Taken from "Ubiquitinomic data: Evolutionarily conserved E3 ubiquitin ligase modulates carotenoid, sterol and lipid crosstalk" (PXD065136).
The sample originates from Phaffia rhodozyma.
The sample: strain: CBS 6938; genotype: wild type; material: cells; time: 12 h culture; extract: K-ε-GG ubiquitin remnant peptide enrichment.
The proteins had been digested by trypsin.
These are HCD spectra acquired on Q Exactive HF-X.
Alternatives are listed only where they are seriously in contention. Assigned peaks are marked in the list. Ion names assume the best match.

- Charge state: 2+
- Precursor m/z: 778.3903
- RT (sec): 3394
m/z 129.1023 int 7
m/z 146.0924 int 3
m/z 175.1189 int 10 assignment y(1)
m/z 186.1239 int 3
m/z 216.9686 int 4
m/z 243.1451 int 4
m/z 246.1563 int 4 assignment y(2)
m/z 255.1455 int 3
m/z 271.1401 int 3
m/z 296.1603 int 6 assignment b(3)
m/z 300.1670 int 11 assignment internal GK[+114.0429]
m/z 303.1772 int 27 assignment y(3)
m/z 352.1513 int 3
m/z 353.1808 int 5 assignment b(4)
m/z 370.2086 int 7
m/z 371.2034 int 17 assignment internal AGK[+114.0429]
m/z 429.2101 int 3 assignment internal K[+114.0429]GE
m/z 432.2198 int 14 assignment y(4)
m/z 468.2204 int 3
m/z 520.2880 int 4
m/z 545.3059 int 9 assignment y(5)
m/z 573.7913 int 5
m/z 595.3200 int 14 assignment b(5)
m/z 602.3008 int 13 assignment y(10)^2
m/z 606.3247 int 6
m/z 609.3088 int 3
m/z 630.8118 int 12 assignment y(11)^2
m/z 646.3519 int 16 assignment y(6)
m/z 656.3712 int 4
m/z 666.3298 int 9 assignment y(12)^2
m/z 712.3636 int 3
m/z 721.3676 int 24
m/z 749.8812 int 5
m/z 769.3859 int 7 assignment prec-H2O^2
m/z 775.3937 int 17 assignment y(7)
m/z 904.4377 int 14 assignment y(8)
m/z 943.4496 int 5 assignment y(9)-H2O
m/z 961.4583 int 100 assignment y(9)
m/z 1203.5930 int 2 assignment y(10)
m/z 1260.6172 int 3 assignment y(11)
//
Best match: [-17.0265]-QLAGK[+114.0429]GEETLEGAR
Estimated probability: 99%
Mods: cyclisation to pyroglutamate on the N-terminus and a diglycine remnant of ubiquitin on K5 | Error: +1.4 ppm | Matched intensity: 77% | Backbone bonds with an ion: 12 of 13 | Protein: Uncharacterized protein (A0A0F7SGU8) | Location: 216-229 | Species: Phaffia rhodozyma | Residues the ladder does not order: Q1-L2